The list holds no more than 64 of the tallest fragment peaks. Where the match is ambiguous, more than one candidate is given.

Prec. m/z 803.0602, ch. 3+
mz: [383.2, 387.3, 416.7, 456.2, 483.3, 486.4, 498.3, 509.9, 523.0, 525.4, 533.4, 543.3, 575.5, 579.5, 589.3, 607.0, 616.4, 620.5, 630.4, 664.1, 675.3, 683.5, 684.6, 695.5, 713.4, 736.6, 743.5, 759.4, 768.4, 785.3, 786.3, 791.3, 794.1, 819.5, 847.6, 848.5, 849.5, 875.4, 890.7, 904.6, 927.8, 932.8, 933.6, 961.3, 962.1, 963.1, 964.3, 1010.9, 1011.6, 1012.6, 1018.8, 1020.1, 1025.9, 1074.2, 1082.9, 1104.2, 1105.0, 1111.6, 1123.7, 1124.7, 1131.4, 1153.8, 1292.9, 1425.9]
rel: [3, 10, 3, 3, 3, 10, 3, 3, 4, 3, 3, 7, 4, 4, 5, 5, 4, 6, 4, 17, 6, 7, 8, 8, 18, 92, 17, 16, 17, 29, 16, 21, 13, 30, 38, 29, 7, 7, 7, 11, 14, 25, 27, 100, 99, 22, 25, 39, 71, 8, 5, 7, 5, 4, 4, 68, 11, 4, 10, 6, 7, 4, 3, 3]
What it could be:
- SLWVGGIGPN[+0.9840]VSKDDLEEEFSK, strong, 95%
Modifications: deamidation on N10
Mass error: -0.1 ppm
Share of listed intensity explained: 47%
Backbone bonds with an ion: 12 of 21
Order not fixed by the main ion series: S1-L2, P9-N10, D14-L16, E17-K22
Fragment matches: [(387.3, "b3"), (486.4, "b4"), (525.4, "b5-H2O"), (543.3, "b5"), (620.5, "y10^2"), (664.1, "y11^2"), (695.5, "b7-H2O"), (713.4, "b7 or y12^2"), (736.6, "y20^3"), (768.4, "y6"), (819.5, "y14^2"), (847.6, "y15^2"), (904.6, "y16^2"), (932.8, "y17^2"), (961.3, "y18^2"), (1010.9, "y19^2"), (1104.2, "y20^2"), (1111.6, "y9"), (1425.9, "y12")]

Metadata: The sample was obtained from Arabidopsis thaliana. The peptides result from digestion with trypsin. Instrument used: LTQ Orbitrap Velos. Expect fragment mass errors of up to 0.5 m/z.